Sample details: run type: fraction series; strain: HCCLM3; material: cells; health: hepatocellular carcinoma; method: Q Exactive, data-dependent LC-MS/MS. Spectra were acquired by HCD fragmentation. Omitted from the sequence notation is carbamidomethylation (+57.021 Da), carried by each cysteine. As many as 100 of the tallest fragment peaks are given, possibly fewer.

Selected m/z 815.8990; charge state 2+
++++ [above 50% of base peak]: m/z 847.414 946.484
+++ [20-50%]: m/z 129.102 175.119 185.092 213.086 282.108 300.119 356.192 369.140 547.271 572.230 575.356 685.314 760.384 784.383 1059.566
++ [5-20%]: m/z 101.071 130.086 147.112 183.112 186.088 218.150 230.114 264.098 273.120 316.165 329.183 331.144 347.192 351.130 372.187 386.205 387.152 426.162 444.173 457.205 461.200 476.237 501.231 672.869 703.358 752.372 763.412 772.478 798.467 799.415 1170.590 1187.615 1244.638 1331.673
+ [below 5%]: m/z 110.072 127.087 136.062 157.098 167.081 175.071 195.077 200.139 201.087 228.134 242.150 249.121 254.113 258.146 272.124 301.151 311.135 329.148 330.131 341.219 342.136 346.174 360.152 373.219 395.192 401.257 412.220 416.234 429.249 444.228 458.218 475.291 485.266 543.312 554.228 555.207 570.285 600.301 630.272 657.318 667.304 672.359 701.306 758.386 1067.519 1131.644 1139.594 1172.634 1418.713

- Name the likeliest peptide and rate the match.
  DPSSGQLVSGGVAEEAK
Estimated confidence: 0.99
Runners-up: n/a

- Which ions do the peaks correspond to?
  immonium Q at 101.07; y1-H2O at 129.10; y1-NH3 at 130.09; y1 at 147.11; int GV at 157.10; int SS at 175.07; a2 at 185.09; int GQ at 186.09; b2-H2O at 195.08; y2-H2O at 200.14; int AE at 201.09; b2 at 213.09; y2 at 218.15; int GVA at 228.13; int QL at 242.15; a3 at 272.12; int SGQ at 273.12; b3-H2O at 282.11; b3 at 300.12; int VSGG at 301.15; int PSSG at 329.15; y3-H2O at 329.18; int AEE at 330.13; int QLV at 341.22; y3 at 347.19; int SSGQ at 360.15; b4-H2O at 369.14; int SGQL at 386.21; b4 at 387.15; b5-H2O at 426.16; b5 at 444.17; int PSSGQ at 457.21; y4 at 476.24; y5 at 547.27; b6-NH3 at 555.21; int PSSGQL at 570.29; b6 at 572.23; a7 at 657.32; b7-H2O at 667.30; b7 at 685.31; y7 at 703.36; y16++ at 758.39; y8 at 760.38; b8 at 784.38; y9 at 847.41; y10 at 946.48; y11 at 1059.57; y12-NH3 at 1170.59; y12 at 1187.62; y13 at 1244.64; y14 at 1331.67; y15 at 1418.71

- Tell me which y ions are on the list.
  y1, y2, y3, y4, y5, y7, y8, y9, y10, y11, y12, y13, y14, y15 and y16.

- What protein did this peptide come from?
  2-iminobutanoate/2-iminopropanoate deaminase (RIDA, P52758), residues 40 to 56.

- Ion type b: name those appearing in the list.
  b2, b3, b4, b5, b6, b7 and b8.

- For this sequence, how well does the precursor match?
  Calculated m/z: 815.8996; error: -0.7 ppm.